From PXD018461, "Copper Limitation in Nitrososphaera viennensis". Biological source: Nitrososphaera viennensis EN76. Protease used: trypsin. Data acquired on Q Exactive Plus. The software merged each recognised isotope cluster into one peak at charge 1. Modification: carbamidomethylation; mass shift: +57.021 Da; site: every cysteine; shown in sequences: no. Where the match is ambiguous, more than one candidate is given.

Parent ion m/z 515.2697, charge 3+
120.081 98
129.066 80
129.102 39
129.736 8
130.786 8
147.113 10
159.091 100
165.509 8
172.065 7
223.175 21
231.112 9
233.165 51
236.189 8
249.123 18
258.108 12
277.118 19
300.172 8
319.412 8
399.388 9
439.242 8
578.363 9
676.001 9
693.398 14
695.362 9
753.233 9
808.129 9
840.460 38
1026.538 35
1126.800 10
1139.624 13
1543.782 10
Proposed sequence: GAEFIWFDGKFVK
Assignment confidence: firm, 99%
Mods: none
Theoretical neutral mass: 1542.7871 Da
Mass error: +0.1 ppm
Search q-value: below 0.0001
Source protein: Branched-chain-amino-acid aminotransferase (ilvE1, A0A060HE93)
Precursor neutral mass: 1542.787 Da
Annotated peaks: immonium F (120.081), b2 (129.066), y1-18 (129.102), y1 (147.113), immonium W (159.091), internal EF-28 (249.123), b3 (258.108), internal EF (277.118), internal IW (300.172), y5 (578.363), y6 (693.398), y7 (840.460), y8 (1026.538), y9 (1139.624)